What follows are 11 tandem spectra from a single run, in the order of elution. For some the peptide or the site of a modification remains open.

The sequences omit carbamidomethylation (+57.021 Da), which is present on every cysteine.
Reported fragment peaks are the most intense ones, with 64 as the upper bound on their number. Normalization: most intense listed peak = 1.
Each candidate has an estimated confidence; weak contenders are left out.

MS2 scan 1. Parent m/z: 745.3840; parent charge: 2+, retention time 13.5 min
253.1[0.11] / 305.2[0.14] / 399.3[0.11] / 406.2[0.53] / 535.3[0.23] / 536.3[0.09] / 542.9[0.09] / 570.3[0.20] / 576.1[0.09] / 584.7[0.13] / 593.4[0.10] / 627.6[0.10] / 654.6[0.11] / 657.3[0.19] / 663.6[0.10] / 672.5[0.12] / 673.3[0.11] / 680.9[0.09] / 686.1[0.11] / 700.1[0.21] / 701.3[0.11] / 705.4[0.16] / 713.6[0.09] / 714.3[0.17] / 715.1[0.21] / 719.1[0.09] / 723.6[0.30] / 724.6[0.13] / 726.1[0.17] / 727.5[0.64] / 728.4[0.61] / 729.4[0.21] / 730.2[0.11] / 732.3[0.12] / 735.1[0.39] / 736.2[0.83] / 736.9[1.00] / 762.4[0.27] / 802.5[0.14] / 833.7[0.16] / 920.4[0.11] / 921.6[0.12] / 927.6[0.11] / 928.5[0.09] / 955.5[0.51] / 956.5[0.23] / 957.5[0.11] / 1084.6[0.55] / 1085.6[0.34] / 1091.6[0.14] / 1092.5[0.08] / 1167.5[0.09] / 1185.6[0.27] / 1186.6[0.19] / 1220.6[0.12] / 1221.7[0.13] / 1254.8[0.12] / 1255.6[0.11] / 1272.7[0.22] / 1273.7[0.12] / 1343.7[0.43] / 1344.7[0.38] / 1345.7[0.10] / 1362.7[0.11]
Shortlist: {"LREGNSAGK[+42.0106]ETSAK": "99%"}
Molecular formula: C60H104N20O24; Calculated monoisotopic mass: 1488.7532 Da; Backbone bonds with an ion: 11 of 13
Marked peaks:
- y3, 305.2
- y4, 406.2
- y5, 535.3
- y6, 705.4
- y7, 762.4
- y9, 920.4
- y11, 1091.6
- y12, 1220.6
- b3, 399.3
- b5, 570.3
- b6, 657.3
- b9, 955.5
- b10, 1084.6
- b10++, 542.9
- b11, 1185.6
- b12, 1272.7
- b13, 1343.7
- b13++, 672.5
- b2-NH3, 253.1
- b11-H2O, 1167.5
- parent-H2O++, 736.2
- y5 13C, 536.3
- b9 13C, 956.5
- b10 13C, 1085.6
- y11 13C, 1092.5
- b11 13C, 1186.6
- b12 13C, 1273.7
- b13 13C, 1344.7

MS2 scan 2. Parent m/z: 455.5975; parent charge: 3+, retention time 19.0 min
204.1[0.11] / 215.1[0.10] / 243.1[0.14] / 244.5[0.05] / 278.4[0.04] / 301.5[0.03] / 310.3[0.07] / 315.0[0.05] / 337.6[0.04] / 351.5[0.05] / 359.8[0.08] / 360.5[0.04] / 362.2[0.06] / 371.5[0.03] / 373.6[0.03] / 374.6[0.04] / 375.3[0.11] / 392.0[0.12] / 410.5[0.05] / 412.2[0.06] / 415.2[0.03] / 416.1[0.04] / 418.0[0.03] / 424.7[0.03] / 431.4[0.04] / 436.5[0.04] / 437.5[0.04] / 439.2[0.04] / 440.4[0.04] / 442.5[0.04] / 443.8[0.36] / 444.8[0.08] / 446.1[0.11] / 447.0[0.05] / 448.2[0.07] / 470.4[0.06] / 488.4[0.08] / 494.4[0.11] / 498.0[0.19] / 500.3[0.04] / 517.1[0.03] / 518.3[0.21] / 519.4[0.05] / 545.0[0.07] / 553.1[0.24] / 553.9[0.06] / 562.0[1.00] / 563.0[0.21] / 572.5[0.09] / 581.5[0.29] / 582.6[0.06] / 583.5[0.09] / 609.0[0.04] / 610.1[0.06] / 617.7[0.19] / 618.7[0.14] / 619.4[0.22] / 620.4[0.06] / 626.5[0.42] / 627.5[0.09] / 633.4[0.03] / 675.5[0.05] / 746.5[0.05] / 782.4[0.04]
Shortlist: {"IEKVIYTGKEGK": "99%"}
Molecular formula: C62H105N15O19; Calculated monoisotopic mass: 1363.7711 Da; Backbone bonds with an ion: 8 of 11
Marked peaks:
- y2, 204.1
- y5, 518.3
- y6, 619.4
- y7, 782.4
- y7++, 392.0
- y9++, 498.0
- y10++, 562.0
- y11++, 626.5
- b2, 243.1
- b4, 470.4
- b5, 583.5
- b6, 746.5
- b10++, 581.5
- y5-H2O, 500.3
- b8-H2O++, 443.8
- b10-H2O++, 572.5
- a2, 215.1
- y5 13C, 519.4
- y6 13C, 620.4

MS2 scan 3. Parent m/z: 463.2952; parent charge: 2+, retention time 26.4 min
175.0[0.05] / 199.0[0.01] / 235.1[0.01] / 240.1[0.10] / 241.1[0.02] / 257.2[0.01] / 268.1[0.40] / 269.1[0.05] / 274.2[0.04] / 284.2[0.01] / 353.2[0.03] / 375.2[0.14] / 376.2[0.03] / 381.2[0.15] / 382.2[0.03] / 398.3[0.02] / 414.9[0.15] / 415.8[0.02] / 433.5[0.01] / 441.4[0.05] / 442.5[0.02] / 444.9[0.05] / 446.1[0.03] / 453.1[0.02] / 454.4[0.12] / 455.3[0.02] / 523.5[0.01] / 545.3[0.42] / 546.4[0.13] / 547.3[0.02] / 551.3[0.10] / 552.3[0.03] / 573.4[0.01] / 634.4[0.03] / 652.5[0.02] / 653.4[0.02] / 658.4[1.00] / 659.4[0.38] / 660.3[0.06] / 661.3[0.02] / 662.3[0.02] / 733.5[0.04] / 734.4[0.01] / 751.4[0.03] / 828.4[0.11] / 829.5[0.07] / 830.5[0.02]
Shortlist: {"PK[+42.0106]IK[+42.0106]TVR": "99%"}
Molecular formula: C42H76N12O11; Calculated monoisotopic mass: 924.5757 Da; Backbone bonds with an ion: 6 of 6
Marked peaks:
- y1, 175.0
- y2, 274.2
- y3, 375.2
- y4, 545.3
- y5, 658.4
- y6, 828.4
- y6++, 414.9
- b2, 268.1
- b3, 381.2
- b4, 551.3
- b5, 652.5
- b6, 751.4
- b5-H2O, 634.4
- b6-H2O, 733.5
- a2, 240.1
- a3, 353.2
- parent-H2O++, 454.4
- y3 13C, 376.2
- b3 13C, 382.2
- y4 13C, 546.4
- b4 13C, 552.3
- y5 13C, 659.4
- y6 13C, 829.5

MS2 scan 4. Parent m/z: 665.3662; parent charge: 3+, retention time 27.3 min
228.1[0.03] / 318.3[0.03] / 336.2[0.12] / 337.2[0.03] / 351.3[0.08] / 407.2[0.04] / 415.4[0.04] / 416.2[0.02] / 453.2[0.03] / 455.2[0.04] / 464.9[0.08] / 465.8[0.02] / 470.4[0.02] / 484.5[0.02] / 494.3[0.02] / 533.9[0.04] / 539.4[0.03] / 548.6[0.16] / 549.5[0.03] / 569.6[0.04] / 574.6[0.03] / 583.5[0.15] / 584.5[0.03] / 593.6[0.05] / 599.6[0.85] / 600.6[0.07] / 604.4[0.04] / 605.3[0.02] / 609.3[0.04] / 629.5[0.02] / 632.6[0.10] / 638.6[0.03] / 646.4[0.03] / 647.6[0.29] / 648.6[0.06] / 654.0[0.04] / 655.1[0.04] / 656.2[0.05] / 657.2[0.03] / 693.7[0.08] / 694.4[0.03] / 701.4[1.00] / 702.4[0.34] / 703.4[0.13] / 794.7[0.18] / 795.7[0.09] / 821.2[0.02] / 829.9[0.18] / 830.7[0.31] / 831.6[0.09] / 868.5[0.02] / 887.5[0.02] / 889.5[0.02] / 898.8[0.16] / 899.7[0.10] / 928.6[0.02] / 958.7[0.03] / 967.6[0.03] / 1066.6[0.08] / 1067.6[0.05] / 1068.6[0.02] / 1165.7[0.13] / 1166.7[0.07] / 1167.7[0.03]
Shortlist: {"VVHASDKTVEVKPGMK[+42.0106]AR": "99%"}
Molecular formula: C86H148N26O26S; Calculated monoisotopic mass: 1993.0779 Da; Backbone bonds with an ion: 11 of 17
Marked peaks:
- y5, 604.4
- y6, 701.4
- y6++, 351.3
- y7++, 415.4
- y8, 928.6
- y8++, 464.9
- y11++, 629.5
- y14++, 794.7
- y15++, 829.9
- y16++, 898.8
- y16+++, 599.6
- y17+++, 632.6
- b3, 336.2
- b4, 407.2
- b5, 494.3
- b6, 609.3
- b10, 1066.6
- b10++, 533.9
- b11, 1165.7
- b11++, 583.5
- b12++, 647.6
- b3-H2O, 318.3
- y6 13C, 702.4
- b10 13C, 1067.6
- b11 13C, 1166.7

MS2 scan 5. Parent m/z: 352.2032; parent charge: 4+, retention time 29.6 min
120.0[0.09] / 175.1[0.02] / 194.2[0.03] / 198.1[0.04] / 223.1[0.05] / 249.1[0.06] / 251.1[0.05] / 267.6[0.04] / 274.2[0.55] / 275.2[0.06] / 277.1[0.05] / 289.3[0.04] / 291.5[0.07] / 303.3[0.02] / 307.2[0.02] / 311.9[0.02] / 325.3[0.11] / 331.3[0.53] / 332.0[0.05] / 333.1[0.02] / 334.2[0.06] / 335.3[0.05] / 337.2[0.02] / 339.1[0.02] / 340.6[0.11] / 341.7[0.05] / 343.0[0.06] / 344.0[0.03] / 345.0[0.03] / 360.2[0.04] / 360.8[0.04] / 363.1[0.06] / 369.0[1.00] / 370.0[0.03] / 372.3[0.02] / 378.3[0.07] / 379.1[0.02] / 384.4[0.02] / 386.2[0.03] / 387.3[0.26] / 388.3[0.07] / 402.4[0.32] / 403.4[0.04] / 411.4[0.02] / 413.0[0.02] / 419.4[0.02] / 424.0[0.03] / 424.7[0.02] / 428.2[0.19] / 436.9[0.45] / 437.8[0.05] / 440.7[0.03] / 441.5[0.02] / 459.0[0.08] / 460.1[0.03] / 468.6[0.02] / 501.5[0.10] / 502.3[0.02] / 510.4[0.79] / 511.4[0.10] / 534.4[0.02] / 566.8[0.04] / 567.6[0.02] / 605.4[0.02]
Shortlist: {"SNKRTDK[+42.0106]FIVR": "50%", "SNK[+42.0106]RTDKFIVR": "35%", "[+42.0106]-SNKRTDKFIVR": "10%"}
The peaks do not settle the modification site.
Marked peaks, taking the likeliest candidate:
- y2, 274.2
- y3, 387.3
- y4, 534.4
- y9+++, 402.4
- b7++, 436.9
- b8++, 510.4
- b8+++, 340.6
- b8-H2O++, 501.5
- immonium F, 120.0
- y3 13C, 388.3

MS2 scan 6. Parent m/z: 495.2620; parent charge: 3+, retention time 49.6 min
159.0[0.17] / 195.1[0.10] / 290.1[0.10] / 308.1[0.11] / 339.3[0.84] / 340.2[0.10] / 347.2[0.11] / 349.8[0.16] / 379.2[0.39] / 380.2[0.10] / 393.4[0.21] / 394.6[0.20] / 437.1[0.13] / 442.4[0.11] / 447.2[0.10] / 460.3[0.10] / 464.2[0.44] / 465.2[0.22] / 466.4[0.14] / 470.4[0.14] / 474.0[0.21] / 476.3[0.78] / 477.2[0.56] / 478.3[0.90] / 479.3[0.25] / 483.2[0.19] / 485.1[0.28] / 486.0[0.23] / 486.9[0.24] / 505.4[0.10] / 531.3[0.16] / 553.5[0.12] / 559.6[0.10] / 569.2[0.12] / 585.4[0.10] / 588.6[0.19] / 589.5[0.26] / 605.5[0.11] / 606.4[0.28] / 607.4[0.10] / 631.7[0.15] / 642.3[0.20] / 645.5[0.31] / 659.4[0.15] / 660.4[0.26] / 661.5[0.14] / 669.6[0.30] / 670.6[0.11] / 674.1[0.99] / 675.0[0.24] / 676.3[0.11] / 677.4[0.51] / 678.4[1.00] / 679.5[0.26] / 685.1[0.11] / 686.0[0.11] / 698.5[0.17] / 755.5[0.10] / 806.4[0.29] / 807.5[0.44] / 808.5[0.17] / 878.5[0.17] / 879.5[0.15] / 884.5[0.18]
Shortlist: {"HGLALWEAKMAEK": "99%"}
Molecular formula: C67H106N18O18S; Calculated monoisotopic mass: 1482.7653 Da; Backbone bonds with an ion: 10 of 12
Marked peaks:
- y3, 347.2
- y4, 478.3
- y5, 606.4
- y6, 677.4
- y6++, 339.3
- y7, 806.4
- y9++, 553.5
- y11++, 645.5
- y12++, 674.1
- b2, 195.1
- b3, 308.1
- b4, 379.2
- b6, 678.4
- b7, 807.5
- b8, 878.5
- b12++, 669.6
- y4-H2O, 460.3
- b3-H2O, 290.1
- immonium W, 159.0
- b4 13C, 380.2
- y4 13C, 479.3
- y5 13C, 607.4
- b6 13C, 679.5
- b7 13C, 808.5

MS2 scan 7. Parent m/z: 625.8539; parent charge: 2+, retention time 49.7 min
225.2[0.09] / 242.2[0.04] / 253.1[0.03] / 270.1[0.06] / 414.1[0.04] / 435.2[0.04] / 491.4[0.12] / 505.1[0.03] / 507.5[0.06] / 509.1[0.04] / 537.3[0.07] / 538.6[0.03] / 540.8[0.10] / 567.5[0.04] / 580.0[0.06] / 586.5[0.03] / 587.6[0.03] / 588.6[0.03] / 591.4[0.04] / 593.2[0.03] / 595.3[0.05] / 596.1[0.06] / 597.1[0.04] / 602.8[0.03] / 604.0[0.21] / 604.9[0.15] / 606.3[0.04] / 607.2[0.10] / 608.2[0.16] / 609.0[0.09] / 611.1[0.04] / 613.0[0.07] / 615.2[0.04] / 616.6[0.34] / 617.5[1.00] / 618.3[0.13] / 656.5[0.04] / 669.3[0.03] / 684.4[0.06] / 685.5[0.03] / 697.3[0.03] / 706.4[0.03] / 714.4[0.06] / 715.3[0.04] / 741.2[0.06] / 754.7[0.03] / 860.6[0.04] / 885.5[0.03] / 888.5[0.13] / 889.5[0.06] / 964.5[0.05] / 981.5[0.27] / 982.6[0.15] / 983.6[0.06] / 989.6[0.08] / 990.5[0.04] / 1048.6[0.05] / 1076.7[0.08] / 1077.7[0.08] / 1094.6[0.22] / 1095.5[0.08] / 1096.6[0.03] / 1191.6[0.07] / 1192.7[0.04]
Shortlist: {"RLPK[+42.0106]FGFTSR": "99%"}
Molecular formula: C58H91N17O14; Calculated monoisotopic mass: 1249.6931 Da; Backbone bonds with an ion: 6 of 9
Marked peaks:
- y6, 714.4
- y8, 981.5
- y8++, 491.4
- y9, 1094.6
- b2, 270.1
- b4, 537.3
- b5, 684.4
- b7, 888.5
- b8, 989.6
- y6-NH3, 697.3
- y8-NH3, 964.5
- b2-NH3, 253.1
- a2, 242.2
- a9, 1048.6
- parent-H2O++, 616.6
- b5 13C, 685.5
- y6 13C, 715.3
- b7 13C, 889.5
- y8 13C, 982.6
- b8 13C, 990.5
- y9 13C, 1095.5

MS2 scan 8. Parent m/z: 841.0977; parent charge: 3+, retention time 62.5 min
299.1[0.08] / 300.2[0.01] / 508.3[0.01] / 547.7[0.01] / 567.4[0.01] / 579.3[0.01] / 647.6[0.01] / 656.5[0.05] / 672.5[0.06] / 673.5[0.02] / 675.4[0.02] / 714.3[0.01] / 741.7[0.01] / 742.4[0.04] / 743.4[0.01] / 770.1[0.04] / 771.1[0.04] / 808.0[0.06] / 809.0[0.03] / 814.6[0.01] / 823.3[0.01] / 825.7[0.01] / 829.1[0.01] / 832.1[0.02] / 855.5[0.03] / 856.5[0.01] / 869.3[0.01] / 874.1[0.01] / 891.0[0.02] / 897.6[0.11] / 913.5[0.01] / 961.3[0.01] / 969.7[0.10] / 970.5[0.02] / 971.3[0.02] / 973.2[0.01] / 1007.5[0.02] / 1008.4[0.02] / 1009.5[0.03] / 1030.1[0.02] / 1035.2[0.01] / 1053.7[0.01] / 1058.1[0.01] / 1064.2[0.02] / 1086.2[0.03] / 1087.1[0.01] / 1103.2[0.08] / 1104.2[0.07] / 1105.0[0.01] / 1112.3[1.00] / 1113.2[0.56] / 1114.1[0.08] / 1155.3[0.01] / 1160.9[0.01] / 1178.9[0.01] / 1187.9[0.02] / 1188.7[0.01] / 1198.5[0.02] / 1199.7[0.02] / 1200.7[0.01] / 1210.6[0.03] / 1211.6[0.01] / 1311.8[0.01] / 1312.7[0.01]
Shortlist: {"K[+42.0106]KPGMPNVSNDLSQKLYATMEK": "50%", "KK[+42.0106]PGMPNVSNDLSQKLYATMEK": "40%", "[+42.0106]-KKPGMPNVSNDLSQKLYATMEK": "5%"}
The peaks do not settle the modification site.
Marked peaks, taking the likeliest candidate:
- y6, 742.4
- y7, 855.5
- y10, 1198.5
- y11++, 656.5
- y13++, 771.1
- y17++, 969.7
- y20++, 1112.3
- b2, 299.1
- b11, 1210.6
- b14++, 770.1
- y20-H2O++, 1103.2
- y6 13C, 743.4
- y7 13C, 856.5
- y10 13C, 1199.7
- b11 13C, 1211.6

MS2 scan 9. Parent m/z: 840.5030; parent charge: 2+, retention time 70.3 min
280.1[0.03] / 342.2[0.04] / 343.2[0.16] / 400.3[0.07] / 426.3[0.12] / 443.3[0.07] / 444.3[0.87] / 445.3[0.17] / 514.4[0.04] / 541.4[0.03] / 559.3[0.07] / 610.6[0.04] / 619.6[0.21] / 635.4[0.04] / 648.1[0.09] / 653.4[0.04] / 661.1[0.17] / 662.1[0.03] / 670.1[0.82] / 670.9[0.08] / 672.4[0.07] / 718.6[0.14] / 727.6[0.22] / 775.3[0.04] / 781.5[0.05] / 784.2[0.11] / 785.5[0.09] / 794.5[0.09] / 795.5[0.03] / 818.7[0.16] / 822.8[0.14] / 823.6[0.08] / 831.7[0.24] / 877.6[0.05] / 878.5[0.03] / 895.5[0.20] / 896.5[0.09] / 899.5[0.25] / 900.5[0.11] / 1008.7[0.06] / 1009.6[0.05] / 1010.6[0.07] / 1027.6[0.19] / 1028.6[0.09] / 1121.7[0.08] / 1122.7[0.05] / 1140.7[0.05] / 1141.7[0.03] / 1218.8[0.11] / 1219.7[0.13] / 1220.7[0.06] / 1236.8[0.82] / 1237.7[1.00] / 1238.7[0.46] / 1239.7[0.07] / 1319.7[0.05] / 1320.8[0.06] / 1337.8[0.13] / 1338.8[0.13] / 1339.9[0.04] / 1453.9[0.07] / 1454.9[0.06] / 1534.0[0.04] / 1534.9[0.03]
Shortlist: {"LLDTPIKNLLDTPVK": "99%"}
Molecular formula: C77H134N18O23; Calculated monoisotopic mass: 1678.9869 Da; Backbone bonds with an ion: 13 of 14
Marked peaks:
- y3, 343.2
- y4, 444.3
- y5, 559.3
- y6, 672.4
- y7, 785.5
- y8, 899.5
- y9, 1027.6
- y9++, 514.4
- y10, 1140.7
- y11, 1237.7
- y11++, 619.6
- y12, 1338.8
- y12++, 670.1
- y13, 1453.9
- y13++, 727.6
- y14++, 784.2
- b3, 342.2
- b4, 443.3
- b6, 653.4
- b7, 781.5
- b8, 895.5
- b9, 1008.7
- b10, 1121.7
- b11, 1236.8
- b12, 1337.8
- b14, 1534.0
- y5-H2O, 541.4
- y9-NH3, 1010.6
- b6-H2O, 635.4
- b8-H2O, 877.6
- b11-H2O, 1218.8
- b12-H2O, 1319.7
- y4-H2O or b4-NH3, 426.3
- y12-H2O++ or b12-NH3++, 661.1
- b11-NH3 or y11-H2O, 1219.7
- parent-H2O++, 831.7
- y4 13C, 445.3
- b8 13C, 896.5
- y8 13C, 900.5
- y9 13C, 1028.6
- y10 13C, 1141.7
- y11 13C, 1238.7
- y12 13C, 1339.9
- y13 13C, 1454.9
- b14 13C, 1534.9

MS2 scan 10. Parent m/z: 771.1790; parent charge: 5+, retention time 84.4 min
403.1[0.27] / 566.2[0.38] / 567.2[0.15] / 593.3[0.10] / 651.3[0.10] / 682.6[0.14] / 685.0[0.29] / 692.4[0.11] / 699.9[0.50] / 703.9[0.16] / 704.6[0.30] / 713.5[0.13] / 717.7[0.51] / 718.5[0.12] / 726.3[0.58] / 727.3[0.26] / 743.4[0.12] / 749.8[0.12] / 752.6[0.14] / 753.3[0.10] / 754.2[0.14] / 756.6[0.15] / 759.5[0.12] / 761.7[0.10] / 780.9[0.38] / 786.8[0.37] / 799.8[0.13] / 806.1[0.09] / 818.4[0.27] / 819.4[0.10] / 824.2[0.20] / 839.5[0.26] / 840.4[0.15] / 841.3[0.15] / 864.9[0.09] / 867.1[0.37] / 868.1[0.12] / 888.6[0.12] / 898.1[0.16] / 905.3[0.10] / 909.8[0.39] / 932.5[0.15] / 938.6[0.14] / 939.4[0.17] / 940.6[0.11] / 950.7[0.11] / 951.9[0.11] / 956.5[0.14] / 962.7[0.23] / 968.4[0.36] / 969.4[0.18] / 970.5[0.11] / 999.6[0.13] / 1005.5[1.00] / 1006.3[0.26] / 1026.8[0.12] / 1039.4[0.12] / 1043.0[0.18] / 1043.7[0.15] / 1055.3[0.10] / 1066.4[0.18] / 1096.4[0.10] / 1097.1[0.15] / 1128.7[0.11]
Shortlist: {"GLIYNEVHLHAPHAEQLEGFTLQQSAELCYPMR": "99%"}
Molecular formula: C171H259N47O51S2; Calculated monoisotopic mass: 3850.8559 Da; Backbone bonds with an ion: 10 of 32
Marked peaks:
- y3, 403.1
- y4, 566.2
- y5, 726.3
- y6, 839.5
- y7, 968.4
- y8, 1039.4
- b20++, 1128.7
- b21+++, 786.8
- b23+++, 867.1
- b24+++, 909.8
- b27+++, 1005.5
- y4 13C, 567.2
- y5 13C, 727.3
- y6 13C, 840.4
- y7 13C, 969.4

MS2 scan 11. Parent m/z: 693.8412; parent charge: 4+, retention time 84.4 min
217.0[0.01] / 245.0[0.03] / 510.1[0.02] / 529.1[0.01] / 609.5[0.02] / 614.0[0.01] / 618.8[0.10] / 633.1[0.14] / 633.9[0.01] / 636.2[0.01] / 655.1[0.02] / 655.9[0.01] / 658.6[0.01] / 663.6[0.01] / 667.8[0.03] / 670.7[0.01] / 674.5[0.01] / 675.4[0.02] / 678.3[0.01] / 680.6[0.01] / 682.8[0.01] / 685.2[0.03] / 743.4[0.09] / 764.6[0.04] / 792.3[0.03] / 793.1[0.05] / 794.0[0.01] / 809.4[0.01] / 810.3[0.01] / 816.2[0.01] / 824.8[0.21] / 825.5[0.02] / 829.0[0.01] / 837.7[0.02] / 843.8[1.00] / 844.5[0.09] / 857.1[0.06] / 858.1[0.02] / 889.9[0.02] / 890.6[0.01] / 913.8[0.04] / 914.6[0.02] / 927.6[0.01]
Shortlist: {"DEGPFYTHLGAGPNVAAIREIMEER": "99%"}
Molecular formula: C121H186N34O39S; Calculated monoisotopic mass: 2771.3337 Da; Backbone bonds with an ion: 7 of 24
Marked peaks:
- y13++, 764.6
- y13+++, 510.1
- y14++, 793.1
- y16++, 857.1
- y17++, 913.8
- y20+++, 743.4
- y22+++, 824.8
- y23+++, 843.8
- b2, 245.0

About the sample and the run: The proteins underwent trypsin digestion. Acquisition: CID on LTQ Orbitrap Elite. Fragment tolerance: 0.5 m/z.